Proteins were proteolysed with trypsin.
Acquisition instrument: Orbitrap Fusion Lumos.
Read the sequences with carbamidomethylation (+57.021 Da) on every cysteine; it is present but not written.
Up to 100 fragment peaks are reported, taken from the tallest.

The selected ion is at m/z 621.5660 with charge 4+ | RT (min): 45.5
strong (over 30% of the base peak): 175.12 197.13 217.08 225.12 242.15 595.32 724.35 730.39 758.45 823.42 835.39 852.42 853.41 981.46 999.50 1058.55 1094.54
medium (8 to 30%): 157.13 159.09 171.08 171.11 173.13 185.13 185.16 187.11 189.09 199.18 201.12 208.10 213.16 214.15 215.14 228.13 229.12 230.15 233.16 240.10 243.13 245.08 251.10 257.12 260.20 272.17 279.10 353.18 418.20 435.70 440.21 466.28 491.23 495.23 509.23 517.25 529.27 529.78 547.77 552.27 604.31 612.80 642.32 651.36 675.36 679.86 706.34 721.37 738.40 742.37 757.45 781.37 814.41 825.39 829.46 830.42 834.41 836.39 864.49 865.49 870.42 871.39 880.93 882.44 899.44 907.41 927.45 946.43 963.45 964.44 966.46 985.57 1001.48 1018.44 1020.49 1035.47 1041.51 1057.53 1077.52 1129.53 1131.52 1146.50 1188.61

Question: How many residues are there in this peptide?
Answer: Its length is 19 residues.

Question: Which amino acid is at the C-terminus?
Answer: That is lysine (K).

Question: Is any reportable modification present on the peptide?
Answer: Yes. Present: oxidation on M9.

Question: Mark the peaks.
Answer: {"y3 +YRK": 466.28, "y4 +E": 595.32, "y5 +E": 724.35, "y6 +Q": 852.42, "y7 +E": 981.46, "y7++": 491.23, "y8 +L": 1094.54, "y8++": 547.77, "y9++ +I": 604.31, "y13++": 870.42, "y16++ +LFN": 1057.53, "b2 +LQ": 242.15, "y5-H2O": 706.34, "y6-H2O": 834.41, "y6-NH3": 835.39, "y6-NH3++": 418.20, "y7-H2O": 963.45, "y7-NH3": 964.44, "y8-NH3": 1077.52, "y11-H2O++": 742.37, "b2-NH3": 225.12, "b3-NH3": 353.18, "a2": 214.15}

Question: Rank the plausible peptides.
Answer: LQQLFNHTM[Oxidation]FILEQEEYRK 98%

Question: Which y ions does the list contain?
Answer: y3, y4, y5, y6, y7, y8, y9, y13 and y16.